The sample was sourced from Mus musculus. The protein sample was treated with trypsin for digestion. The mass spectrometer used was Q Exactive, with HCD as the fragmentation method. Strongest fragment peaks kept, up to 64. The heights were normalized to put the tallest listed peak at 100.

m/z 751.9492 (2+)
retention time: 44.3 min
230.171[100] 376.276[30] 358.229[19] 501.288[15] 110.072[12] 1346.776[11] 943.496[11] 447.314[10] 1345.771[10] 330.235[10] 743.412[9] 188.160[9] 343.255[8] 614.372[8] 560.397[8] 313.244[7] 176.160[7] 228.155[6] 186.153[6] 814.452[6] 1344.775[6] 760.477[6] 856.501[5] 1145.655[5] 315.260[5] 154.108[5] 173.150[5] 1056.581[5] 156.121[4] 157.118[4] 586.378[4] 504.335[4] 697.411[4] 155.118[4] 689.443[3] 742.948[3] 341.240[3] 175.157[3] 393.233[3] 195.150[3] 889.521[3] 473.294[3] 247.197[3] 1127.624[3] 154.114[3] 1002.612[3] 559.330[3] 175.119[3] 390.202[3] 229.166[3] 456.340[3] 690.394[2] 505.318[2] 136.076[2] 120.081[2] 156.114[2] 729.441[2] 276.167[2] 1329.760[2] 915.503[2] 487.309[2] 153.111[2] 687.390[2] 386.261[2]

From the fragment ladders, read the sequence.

With a charge of 2+, the precursor at m/z 751.9492 amounts to 1501.884 Da as a neutral molecule.

y series, read from the C-terminus, beginning at water plus a proton (19.018):
y1 376.276: +357.258 = K(+229.16)
y2 447.314: +71.038 = A
y3 560.397: +113.083 = L/I
y4 689.443: +129.046 = E
y5 760.477: +71.034 = A
y6 889.521: +129.044 = E
y7 1002.612: +113.091 = L/I
y8 1145.655: +143.043 = E(+14.02)
Subtracting the last y ion from MH+: 357.24 = Q with the terminal +229.16

With a proton (1.007) as the starting point, the b ladder from the N-terminus reads:
b1 358.229: +357.222 = Q with the terminal +229.16
b2 501.288: +143.059 = E(+14.02)
b3 614.372: +113.084 = L/I
b4 743.412: +129.040 = E
b5 814.452: +71.040 = A
b6 943.496: +129.044 = E
b7 1056.581: +113.085 = L/I
b8 1127.624: +71.043 = A
From the final b ion to the full peptide (MH+, water subtracted): 357.26 = K(+229.16)

With a calculated mass of 1501.876 Da, [+229.1629]-QE[+14.0157]LEAELAK[+229.1629] is the matched peptide. Telling L from I takes more than these masses.

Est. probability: 90%
Labelled peaks: 376.276 y1, 447.314 y2, 560.397 y3, 689.443 y4, 760.477 y5, 889.521 y6, 1002.612 y7, 1145.655 y8, 358.229 b1, 501.288 b2, 614.372 b3, 743.412 b4, 814.452 b5, 943.496 b6, 1056.581 b7, 1127.624 b8, 330.235 a1, 473.294 a2, 586.378 a3, 915.503 a6, 742.948 precursor-H2O²⁺, 230.171 cleaved tag